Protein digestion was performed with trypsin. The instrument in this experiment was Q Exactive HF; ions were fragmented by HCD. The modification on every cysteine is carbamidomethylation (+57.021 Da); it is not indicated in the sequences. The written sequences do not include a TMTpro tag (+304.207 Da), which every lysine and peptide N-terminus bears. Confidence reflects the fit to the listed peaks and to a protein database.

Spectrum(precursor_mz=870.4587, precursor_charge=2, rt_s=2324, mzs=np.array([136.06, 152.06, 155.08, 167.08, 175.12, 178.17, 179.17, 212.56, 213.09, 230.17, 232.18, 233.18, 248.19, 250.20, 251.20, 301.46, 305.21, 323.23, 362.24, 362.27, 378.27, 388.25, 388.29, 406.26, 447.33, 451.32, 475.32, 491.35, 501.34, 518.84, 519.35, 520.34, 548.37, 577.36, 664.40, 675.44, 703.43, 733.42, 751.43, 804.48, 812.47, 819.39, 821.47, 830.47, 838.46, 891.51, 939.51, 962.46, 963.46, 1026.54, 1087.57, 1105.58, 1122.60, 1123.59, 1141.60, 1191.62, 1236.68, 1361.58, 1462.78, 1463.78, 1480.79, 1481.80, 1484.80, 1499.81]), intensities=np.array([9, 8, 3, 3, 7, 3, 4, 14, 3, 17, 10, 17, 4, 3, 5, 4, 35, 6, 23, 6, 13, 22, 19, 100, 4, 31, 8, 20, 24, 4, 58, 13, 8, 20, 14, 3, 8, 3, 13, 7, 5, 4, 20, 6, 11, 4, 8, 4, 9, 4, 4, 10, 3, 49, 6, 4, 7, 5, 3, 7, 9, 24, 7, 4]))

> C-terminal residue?
K = lysine.

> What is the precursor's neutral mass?
That works out to 1738.903 Da: (m/z − 1.00728) × 2.

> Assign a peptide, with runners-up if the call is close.
TLPSTSSSGS[+79.9663]K
Conf.: 99%

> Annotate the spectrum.
305.21 intact tag | 378.27 a1 | 406.26 b1 | 451.32 y1 | 491.35 a2 | 501.34 b2-H2O | 519.35 b2 | 520.34 y2-H3PO4 | 577.36 y3-H3PO4 | 664.40 y4-H3PO4 | 675.44 a4 | 703.43 b4 | 751.43 y5-H3PO4 | 804.48 b5 | 821.47 precursor-H3PO4^2+ | 838.46 y6-H3PO4 | 891.51 b6 | 939.51 y7-H3PO4 | 1026.54 y8-H3PO4 | 1122.60 b9 | 1123.59 y9-H3PO4 | 1191.62 b10-H3PO4 | 1236.68 y10-H3PO4

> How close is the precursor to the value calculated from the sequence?
Error +1.7 ppm vs. calculated m/z 870.4572.

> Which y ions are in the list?
y1.